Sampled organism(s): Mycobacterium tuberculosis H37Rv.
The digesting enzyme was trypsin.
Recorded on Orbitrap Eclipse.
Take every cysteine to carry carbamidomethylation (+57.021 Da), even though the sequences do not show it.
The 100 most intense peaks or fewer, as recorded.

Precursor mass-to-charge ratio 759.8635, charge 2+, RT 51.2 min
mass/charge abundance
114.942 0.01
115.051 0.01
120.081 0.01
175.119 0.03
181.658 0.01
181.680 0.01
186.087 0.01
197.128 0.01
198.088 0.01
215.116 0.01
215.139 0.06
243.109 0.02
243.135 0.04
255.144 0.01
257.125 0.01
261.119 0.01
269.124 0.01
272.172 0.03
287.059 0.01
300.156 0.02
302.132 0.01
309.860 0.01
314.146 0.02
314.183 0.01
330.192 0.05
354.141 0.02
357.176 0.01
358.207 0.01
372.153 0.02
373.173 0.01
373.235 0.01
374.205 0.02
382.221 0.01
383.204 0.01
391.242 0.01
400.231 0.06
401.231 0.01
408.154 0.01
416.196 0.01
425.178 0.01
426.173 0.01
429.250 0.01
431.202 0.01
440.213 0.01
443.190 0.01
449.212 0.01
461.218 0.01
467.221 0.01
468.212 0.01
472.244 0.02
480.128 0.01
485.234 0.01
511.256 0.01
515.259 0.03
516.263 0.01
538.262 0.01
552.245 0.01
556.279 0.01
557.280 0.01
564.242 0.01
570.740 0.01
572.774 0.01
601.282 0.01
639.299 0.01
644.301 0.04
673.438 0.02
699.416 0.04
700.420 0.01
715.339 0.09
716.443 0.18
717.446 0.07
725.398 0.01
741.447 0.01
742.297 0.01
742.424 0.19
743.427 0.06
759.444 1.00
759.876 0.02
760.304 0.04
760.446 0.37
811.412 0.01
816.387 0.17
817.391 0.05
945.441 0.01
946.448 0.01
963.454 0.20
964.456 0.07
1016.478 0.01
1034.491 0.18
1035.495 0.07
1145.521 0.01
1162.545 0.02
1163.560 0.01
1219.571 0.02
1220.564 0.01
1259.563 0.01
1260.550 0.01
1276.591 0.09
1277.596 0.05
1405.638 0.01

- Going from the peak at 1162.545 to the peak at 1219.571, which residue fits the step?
  A gap of 57.026 fits glycine (G), residue mass 57.021.

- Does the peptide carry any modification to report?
  No.

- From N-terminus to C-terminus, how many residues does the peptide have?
  It has 14 residues.

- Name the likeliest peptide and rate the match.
  - LEGGQAFTAEDQPR, probability 0.99

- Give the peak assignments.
  963.45 y8, 1034.49 y9, 816.39 y7, 1276.59 y12, 715.34 y6, 1035.50 y9 isotope, 964.46 y8 isotope, 400.23 y3, 215.14 a2, 1277.60 y12 isotope, 817.39 y7 isotope, 243.14 b2, 644.30 y5, 515.26 y4, 175.12 y1, 272.17 y2, 1162.55 y10, 243.11 internal GGQ, 1219.57 y11, 300.16 b3, 314.15 internal GGQA, 372.15 internal EGGQ, 186.09 internal GQ, 1220.56 y11 isotope, 945.44 y8-H2O, 1259.56 y12-NH3, 401.23 y3 isotope, 383.20 y3-NH3, 485.23 b5, 120.08 Imm-F, 572.77 y10-H2O²⁺, 1145.52 y10-NH3, 357.18 b4, 468.21 b5-NH3, 556.28 b6, 382.22 y3-H2O, 538.26 b6-H2O, 255.14 y2-NH3, 516.26 y4 isotope, 1016.48 y9-H2O, 257.13 internal GQA, 1405.64 y13, 946.45 y8-H2O isotope, 467.22 b5-H2O, 601.28 y11-H2O²⁺, 115.05 internal GG

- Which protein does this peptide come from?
  Non-homologous end joining protein Ku (mku, P9WKD9), residues 227 to 240.

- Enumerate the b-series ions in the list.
  b2, b3, b4, b5 and b6.

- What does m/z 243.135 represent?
  m/z 243.135 is identified as b2, representing the first 2 residues (LE), charge 1+.